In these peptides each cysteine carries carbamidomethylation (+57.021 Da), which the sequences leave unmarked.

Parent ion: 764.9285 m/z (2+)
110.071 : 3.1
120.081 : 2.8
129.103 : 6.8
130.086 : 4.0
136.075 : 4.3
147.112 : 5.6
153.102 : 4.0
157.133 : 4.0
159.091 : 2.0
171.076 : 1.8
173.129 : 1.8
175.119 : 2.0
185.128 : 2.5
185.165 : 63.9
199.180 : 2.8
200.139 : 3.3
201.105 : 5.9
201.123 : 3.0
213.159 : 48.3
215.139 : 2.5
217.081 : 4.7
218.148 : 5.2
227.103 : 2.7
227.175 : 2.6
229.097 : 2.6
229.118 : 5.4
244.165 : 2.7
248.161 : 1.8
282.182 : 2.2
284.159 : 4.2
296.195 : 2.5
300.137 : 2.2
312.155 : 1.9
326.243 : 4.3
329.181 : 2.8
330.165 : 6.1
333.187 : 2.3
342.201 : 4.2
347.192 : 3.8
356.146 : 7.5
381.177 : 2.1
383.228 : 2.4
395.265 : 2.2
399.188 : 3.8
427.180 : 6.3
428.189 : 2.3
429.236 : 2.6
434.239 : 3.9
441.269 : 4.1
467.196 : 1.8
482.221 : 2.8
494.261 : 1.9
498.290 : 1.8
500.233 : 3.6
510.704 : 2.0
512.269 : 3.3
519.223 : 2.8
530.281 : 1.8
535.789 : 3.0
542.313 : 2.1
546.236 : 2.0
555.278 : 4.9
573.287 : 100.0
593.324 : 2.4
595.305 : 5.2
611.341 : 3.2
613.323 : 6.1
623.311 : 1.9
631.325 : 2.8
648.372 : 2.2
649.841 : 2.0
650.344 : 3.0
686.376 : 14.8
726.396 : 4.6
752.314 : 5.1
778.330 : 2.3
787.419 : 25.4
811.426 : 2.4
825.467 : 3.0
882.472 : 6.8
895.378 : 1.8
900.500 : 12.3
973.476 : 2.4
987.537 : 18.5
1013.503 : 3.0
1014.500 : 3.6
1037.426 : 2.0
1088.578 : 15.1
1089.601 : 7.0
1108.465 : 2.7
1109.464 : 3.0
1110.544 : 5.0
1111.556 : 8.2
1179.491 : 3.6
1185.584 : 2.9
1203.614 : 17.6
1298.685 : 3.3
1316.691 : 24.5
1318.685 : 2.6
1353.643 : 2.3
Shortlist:
#1 VILDTSLTIPEEAK 0.99
Chemical formula: C68H117N15O24 | Theoretical neutral mass: 1527.8396 Da | Precursor error: +1.9 ppm | Intensity explained: 71% | Bonds covered: 11 of 13 | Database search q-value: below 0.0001 | Protein: Riboflavin biosynthesis protein RibD (BATR1942_09520, A0ABN3ZES1) | Organism: Bacillus atrophaeus | Neutral mass: 1527.842 Da | Stretches of unproven order: V1-I2, P10-E11
Annotation: {"129.103": "y1-18", "130.086": "y1-17", "147.112": "y1", "185.165": "a2", "199.180": "IL-28 internal", "200.139": "y2-18", "201.123": "y2-17", "213.159": "b2", "215.139": "LT internal", "217.081": "DT internal", "218.148": "y2", "227.103": "PE internal", "227.175": "IL internal", "229.118": "LD internal", "326.243": "b3", "329.181": "y3-18", "330.165": "y3-17", "342.201": "ILD internal", "347.192": "y3", "356.146": "PEE internal", "427.180": "PEEA internal", "441.269": "b4", "535.789": "y10-18(2+)", "542.313": "b5", "555.278": "y5-18", "573.287": "y5", "611.341": "b6-18", "649.841": "y12-18(2+)", "650.344": "y12-17(2+)", "686.376": "y6", "787.419": "y7", "825.467": "b8-18", "900.500": "y8", "987.537": "y9", "1088.578": "y10", "1185.584": "y11-18", "1203.614": "y11", "1298.685": "y12-18", "1316.691": "y12"}
Probable co-eluting peptide: ANSGHPGMPMGAAPMAYTLWTK, charge 3, m/z 763.69; its peaks: y2 248.161, y3 434.239, b5 467.196, y5 648.372, b8 752.314, y7 882.472, y8 1013.503, b11 1037.426, b12 1108.465

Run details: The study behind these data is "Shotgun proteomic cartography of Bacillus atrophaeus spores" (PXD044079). Taxon: Bacillus atrophaeus ATCC 9372. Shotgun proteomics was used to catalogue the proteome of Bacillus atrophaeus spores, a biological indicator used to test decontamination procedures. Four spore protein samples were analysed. For digestion, trypsin was used. MS used: Q Exactive HF.